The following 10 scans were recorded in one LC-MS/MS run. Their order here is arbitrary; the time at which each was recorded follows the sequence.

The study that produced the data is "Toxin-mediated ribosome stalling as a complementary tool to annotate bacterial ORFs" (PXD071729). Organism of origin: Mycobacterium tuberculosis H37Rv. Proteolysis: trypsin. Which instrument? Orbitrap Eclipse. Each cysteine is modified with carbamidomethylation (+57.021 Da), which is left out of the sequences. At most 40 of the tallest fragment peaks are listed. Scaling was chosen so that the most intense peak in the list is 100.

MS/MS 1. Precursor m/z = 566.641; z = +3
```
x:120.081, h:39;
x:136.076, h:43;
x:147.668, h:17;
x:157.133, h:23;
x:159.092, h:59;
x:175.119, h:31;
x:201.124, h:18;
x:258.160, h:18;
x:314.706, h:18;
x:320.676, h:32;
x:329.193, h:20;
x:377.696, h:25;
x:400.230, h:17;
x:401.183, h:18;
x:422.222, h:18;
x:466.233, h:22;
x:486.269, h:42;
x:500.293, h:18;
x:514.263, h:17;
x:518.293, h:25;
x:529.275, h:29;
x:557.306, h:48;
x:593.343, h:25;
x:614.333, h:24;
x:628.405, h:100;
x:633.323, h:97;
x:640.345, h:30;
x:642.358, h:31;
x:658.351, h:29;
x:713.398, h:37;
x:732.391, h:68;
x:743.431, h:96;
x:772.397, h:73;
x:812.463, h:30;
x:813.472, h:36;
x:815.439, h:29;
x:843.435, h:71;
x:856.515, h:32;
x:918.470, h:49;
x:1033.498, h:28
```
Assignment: LSTDPATTVVALEAGPR
Conf.: 0.99
Annotated peaks: 175.119 y1; 201.124 b2; 329.193 y3; 400.230 y4; 529.275 y5; 642.358 y6; 713.398 y7; 812.463 y8
Likely co-fragmented peptide: RITDATNAIDPLSAIK (3+, m/z 566.99): 486.269 b4; 557.306 b5; 628.405 y6; 658.351 b6; 743.431 y7; 772.397 b7; 843.435 b8; 856.515 y8
Eluted at 87.5 min

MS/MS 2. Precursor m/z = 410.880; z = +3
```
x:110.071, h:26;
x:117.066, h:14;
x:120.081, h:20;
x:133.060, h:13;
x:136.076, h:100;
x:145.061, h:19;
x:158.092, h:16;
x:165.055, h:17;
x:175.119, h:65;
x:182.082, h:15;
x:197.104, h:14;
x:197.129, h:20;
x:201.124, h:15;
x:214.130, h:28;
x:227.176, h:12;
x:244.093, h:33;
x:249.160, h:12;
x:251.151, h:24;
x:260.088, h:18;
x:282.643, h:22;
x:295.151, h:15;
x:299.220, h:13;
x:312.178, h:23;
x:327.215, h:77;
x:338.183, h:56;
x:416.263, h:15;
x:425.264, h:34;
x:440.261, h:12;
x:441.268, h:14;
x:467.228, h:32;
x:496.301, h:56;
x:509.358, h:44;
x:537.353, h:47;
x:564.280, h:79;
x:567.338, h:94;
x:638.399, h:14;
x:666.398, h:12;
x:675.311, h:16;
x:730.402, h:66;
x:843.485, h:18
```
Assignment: SGDQLYAALHR
Conf.: 0.99
Annotated peaks: 110.071 immonium H; 117.066 a2; 136.076 immonium Y; 145.061 b2; 158.092 y1-NH3; 175.119 y1; 244.093 int DQ; 251.151 int LH; 260.088 b3; 295.151 y2-NH3; 312.178 y2; 425.264 y3; 496.301 y4; 567.338 y5; 730.402 y6; 843.485 y7
Likely co-fragmented peptide: GRLPLEPEYR (3+, m/z 410.56): 214.130 b2; 327.215 b3; 338.183 y2; 467.228 y3; 537.353 b5; 564.280 y4; 666.398 b6
Eluted at 59.9 min

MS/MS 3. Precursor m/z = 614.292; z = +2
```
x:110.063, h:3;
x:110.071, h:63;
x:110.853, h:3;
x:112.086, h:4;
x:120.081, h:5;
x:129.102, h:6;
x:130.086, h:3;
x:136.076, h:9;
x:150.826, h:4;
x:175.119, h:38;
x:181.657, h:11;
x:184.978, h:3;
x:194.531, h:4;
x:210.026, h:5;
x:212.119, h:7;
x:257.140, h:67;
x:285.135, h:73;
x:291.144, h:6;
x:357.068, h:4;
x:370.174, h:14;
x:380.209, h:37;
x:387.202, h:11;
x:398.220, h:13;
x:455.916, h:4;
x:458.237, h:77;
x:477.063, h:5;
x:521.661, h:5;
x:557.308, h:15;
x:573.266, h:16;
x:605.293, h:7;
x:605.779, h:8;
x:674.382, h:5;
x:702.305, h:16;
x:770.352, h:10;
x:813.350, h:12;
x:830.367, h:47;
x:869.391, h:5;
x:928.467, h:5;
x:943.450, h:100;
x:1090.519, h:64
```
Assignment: HFIQEDAPDR
Conf.: 0.99
Annotated peaks: 110.071 immonium H; 112.086 immonium R-NH3; 120.081 immonium F; 175.119 y1; 257.140 a2; 285.135 b2; 370.174 y3-NH3; 380.209 b3-H2O; 387.202 y3; 398.220 b3; 458.237 y4; 573.266 y5; 605.293 precursor-H2O^2; 605.779 precursor-NH3^2; 702.305 y6; 770.352 b6; 830.367 y7; 943.450 y8; 1090.519 y9
Eluted at 37.4 min

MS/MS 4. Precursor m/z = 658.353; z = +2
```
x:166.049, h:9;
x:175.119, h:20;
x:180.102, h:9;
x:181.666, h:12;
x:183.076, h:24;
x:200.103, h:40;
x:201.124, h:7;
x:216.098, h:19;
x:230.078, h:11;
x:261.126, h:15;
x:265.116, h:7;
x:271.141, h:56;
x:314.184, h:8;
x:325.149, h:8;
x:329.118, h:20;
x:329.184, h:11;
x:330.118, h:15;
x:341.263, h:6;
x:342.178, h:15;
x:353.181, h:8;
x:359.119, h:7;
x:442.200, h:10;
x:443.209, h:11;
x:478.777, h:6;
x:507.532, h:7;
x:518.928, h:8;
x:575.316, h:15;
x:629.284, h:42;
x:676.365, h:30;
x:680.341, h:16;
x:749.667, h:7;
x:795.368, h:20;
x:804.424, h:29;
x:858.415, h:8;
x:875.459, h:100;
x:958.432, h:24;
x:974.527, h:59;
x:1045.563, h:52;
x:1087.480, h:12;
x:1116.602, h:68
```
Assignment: AQAAVAQTGLTER
Conf.: 0.99
Annotated peaks: 175.119 y1; 183.076 b2-NH3; 200.103 b2; 271.141 b3; 314.184 a4; 325.149 b4-NH3; 342.178 b4; 575.316 y5; 676.365 y6; 804.424 y7; 875.459 y8; 974.527 y9; 1045.563 y10; 1116.602 y11
Likely co-fragmented peptide: NDEYDNEVYR (2+, m/z 658.77): 230.078 b2; 359.119 b3; 680.341 y5; 795.368 y6; 958.432 y7
Eluted at 43.1 min

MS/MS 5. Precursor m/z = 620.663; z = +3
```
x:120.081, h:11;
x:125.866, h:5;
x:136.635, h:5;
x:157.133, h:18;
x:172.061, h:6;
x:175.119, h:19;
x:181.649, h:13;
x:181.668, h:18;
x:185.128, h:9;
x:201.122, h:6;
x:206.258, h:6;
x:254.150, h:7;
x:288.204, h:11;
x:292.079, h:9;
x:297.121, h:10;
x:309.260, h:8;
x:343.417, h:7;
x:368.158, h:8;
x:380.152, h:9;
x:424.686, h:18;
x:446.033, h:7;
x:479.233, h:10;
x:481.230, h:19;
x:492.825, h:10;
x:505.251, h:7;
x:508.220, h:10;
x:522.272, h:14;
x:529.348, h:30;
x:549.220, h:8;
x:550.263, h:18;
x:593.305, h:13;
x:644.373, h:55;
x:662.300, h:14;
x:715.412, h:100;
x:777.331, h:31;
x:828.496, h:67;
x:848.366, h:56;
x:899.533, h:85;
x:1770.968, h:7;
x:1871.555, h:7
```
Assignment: MCLSGIDAIALADQLIR
Conf.: 0.99
Annotated peaks: 157.133 int AI-CO; 175.119 y1; 185.128 int AI; 201.122 int LS; 288.204 y2; 292.079 b2; 529.348 y4; 549.220 b5; 644.373 y5; 662.300 b6; 715.412 y6; 777.331 b7; 828.496 y7; 848.366 b8; 899.533 y8
Eluted at 118.2 min

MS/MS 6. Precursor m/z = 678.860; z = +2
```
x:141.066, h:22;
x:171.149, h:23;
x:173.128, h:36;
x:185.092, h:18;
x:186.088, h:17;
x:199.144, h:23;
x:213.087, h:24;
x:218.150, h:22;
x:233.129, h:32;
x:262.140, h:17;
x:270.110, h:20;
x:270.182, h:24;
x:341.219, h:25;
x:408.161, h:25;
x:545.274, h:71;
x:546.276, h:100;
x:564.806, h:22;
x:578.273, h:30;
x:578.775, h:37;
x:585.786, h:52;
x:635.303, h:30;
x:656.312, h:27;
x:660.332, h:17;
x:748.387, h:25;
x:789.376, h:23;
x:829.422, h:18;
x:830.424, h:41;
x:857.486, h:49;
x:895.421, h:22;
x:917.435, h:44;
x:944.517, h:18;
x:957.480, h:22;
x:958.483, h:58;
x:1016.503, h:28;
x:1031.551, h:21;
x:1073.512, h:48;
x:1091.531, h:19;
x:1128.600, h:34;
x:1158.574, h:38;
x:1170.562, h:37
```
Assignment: VVAAVQEAEVRGE
Conf.: 0.99
Annotated peaks: 171.149 a2; 199.144 b2; 270.182 b3; 341.219 b4; 660.332 y6; 789.376 y7; 917.435 y8; 1016.503 y9; 1158.574 y11
Likely co-fragmented peptide: GTAPSSPLNATVSR (2+, m/z 679.36): 857.486 y8; 944.517 y9; 1031.551 y10; 1128.600 y11
Eluted at 52.8 min

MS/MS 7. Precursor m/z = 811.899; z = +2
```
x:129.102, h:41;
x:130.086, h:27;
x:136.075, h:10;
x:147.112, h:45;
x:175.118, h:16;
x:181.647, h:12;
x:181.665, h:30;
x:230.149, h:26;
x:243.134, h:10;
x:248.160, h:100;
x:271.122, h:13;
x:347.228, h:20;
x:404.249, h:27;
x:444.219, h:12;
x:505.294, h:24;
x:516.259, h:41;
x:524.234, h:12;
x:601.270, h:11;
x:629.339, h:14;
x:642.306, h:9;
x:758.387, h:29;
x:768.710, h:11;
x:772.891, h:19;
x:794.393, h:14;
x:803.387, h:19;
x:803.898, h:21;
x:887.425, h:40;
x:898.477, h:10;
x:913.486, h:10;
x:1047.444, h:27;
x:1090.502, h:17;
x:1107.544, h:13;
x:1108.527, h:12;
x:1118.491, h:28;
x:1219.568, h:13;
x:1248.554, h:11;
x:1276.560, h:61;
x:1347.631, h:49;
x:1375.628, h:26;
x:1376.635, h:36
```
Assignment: MRLDLEECATGVTK
Conf.: 0.99
Annotated peaks: 129.102 y1-H2O; 130.086 y1-NH3; 147.112 y1; 230.149 y2-H2O; 243.134 int LE; 248.160 y2; 271.122 b2-NH3; 347.228 y3; 404.249 y4; 444.219 b7^2; 505.294 y5; 516.259 b4; 524.234 b8^2; 601.270 b10-H2O^2; 629.339 b5; 758.387 b6; 803.387 precursor-NH3^2; 887.425 b7; 1047.444 b8; 1090.502 y10-NH3; 1107.544 y10; 1118.491 b9; 1276.560 b11; 1347.631 a12; 1375.628 b12; 1376.635 b12 M+1
Eluted at 68.7 min

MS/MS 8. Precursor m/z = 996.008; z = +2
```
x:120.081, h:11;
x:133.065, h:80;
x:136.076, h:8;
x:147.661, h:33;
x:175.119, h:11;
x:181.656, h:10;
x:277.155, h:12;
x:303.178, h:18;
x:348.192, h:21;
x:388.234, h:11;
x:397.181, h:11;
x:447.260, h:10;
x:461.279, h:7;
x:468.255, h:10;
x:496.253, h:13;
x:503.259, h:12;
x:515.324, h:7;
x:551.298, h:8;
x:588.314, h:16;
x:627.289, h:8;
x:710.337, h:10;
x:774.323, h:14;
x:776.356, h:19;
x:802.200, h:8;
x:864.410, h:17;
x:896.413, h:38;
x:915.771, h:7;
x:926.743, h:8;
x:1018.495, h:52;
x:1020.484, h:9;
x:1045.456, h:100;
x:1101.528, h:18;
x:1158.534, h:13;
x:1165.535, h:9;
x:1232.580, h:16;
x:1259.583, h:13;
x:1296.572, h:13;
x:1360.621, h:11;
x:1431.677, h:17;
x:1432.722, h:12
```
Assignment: YLALVATTLPGDSADDAAAR
Conf.: 0.99
Annotated peaks: 136.076 immonium Y; 175.119 y1; 277.155 b2; 348.192 b3; 388.234 y4; 461.279 b4; 503.259 y5; 776.356 y8; 1045.456 y11; 1158.534 y12; 1259.583 y13; 1360.621 y14; 1431.677 y15
Eluted at 92.0 min

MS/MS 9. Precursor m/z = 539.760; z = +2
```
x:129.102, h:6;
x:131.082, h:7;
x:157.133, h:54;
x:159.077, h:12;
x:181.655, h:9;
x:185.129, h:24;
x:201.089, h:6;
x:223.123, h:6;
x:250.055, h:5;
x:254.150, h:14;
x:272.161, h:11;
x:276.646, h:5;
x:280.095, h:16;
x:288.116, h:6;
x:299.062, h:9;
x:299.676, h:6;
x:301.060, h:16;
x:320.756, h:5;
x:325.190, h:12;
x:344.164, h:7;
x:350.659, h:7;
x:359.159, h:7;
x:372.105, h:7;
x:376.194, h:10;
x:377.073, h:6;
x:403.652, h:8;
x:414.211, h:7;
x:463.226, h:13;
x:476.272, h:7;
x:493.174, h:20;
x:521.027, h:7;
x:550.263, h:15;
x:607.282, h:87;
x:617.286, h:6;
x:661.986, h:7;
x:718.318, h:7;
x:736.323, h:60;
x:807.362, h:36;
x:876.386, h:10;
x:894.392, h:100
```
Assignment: ALSAEGSSGGSR
Conf.: 0.99
Annotated peaks: 131.082 int SA-CO; 157.133 a2; 159.077 int SA; 185.129 b2; 201.089 int AE; 254.150 b3-H2O; 272.161 b3; 325.190 b4-H2O; 376.194 y4; 463.226 y5; 550.263 y6; 607.282 y7; 718.318 y8-H2O; 736.323 y8; 807.362 y9; 876.386 y10-H2O; 894.392 y10
Eluted at 21.4 min

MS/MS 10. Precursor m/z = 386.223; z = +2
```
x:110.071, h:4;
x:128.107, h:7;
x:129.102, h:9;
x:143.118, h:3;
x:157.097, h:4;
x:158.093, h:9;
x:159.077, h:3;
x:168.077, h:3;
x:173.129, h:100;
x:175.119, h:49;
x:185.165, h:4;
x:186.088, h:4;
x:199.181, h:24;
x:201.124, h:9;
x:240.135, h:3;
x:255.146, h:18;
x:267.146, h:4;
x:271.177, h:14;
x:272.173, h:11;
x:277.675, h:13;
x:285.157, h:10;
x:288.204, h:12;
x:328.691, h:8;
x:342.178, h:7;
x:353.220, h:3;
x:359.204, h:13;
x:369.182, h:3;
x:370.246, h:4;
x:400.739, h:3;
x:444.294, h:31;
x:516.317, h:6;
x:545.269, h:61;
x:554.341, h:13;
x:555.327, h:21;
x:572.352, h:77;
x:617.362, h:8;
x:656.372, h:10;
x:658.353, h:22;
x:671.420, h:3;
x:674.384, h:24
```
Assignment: LLGESPR
Conf.: 0.99
Annotated peaks: 158.093 y1-NH3; 175.119 y1; 199.181 a2; 255.146 y2-NH3; 272.173 y2; 342.178 y3-NH3; 359.204 y3; 545.269 y5; 658.353 y6
Eluted at 36.8 min